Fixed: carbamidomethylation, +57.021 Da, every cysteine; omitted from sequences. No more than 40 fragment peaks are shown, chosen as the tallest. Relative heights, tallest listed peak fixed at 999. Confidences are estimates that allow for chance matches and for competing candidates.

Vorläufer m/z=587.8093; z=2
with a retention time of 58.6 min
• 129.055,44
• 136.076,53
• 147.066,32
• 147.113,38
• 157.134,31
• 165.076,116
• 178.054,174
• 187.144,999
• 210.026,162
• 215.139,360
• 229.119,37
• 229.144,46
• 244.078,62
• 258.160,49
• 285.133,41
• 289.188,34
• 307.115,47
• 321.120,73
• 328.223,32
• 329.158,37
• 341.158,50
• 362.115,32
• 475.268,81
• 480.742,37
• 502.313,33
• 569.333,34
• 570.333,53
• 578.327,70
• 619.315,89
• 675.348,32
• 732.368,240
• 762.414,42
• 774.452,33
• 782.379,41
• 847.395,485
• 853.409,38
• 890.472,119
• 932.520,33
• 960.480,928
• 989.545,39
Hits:
- TIIDGAEWAAK | very strong
Mods: none
Precursor mass error: +0.9 ppm
Share of listed intensity explained: 66%
Bond coverage: 7 of 10
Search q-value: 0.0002
Protein: Uncharacterized protein (cbdbB11, A0A916KLU4)
Residues: 211-221
Assignments: y1 147.113, a2 187.144, b2 215.139, int ID 229.119, y3 289.188, b3 328.223, y4 475.268, y9²⁺ 480.742, y6 675.348, y7 732.368, y8 847.395, y9 960.480

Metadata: Organism of origin: Dehalococcoides mccartyi CBDB1. Experimental condition: strain: CBDB1; material: cells; medium: carbonate-buffered synthetic medium with acetate, hydrogen and 1,2,3-trichlorobenzene. Digestion was done with trypsin.